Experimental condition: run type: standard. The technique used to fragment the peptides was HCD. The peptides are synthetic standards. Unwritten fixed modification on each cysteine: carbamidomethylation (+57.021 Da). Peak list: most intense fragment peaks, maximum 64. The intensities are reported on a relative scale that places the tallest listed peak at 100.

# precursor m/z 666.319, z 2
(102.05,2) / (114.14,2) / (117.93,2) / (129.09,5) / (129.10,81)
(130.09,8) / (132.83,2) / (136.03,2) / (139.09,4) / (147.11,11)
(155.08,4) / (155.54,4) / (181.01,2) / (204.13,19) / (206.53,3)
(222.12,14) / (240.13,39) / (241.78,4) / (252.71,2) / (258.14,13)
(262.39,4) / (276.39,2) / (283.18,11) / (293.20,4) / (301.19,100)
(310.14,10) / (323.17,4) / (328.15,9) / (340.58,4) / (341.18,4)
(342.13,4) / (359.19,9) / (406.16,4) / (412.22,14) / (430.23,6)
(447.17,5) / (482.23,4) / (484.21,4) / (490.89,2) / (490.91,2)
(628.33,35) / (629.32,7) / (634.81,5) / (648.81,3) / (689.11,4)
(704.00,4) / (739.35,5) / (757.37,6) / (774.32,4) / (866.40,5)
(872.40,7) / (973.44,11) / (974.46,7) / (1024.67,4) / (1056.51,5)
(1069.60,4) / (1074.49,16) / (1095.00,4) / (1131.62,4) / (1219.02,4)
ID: EKTTDEPTEPGK
Estimated probability: 0.99
Mods: none
Matched intensity: 74%
Assigned peaks:
mz,ion
102.05,a1+
129.10,y1-H2O+
130.09,y1-NH3+
147.11,y1+
155.08,int. PG
204.13,y2+
240.13,b2-H2O+
258.14,b2+
283.18,y3-H2O+
301.19,y3+
310.14,int. EPT-H2O
328.15,int. EPT
341.18,b3-H2O+
342.13,int. DEP
359.19,b3+
412.22,y4-H2O+
430.23,y4+
447.17,int. TTDE
628.33,y6+
757.37,y7+
872.40,y8+
973.44,y9+
1074.49,y10+